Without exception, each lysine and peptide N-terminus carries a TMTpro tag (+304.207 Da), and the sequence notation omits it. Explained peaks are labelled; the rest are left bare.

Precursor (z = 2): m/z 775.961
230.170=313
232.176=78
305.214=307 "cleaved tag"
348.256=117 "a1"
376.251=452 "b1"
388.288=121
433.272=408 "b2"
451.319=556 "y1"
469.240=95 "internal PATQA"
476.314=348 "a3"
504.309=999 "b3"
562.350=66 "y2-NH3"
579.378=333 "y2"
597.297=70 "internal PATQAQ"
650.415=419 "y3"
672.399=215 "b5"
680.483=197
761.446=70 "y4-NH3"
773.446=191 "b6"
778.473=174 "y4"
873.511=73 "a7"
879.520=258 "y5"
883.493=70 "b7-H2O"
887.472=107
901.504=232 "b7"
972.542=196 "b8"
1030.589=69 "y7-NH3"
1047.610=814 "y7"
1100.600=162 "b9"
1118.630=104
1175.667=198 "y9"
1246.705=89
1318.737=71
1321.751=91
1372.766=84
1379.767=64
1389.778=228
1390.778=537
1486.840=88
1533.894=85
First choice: AGAPATQAQK (99%)
Mods: only the fixed ones
Formula: C55[13C]14H117N15[15N]4O20
Calculated mass: 1549.9073 Da
Cleavages seen: 8 of 9
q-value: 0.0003
Protein: Treacle protein (Tcof1, O08784)
Protein positions: 738-747

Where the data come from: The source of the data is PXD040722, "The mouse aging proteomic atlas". The sample is from Mus musculus. Sample details: strain: C57BL/6J; genotype: wild type; mixed in run: ages 6, 15, 24 and 30 months. Proteolytic enzyme: trypsin. The instrument used was Orbitrap Fusion Lumos.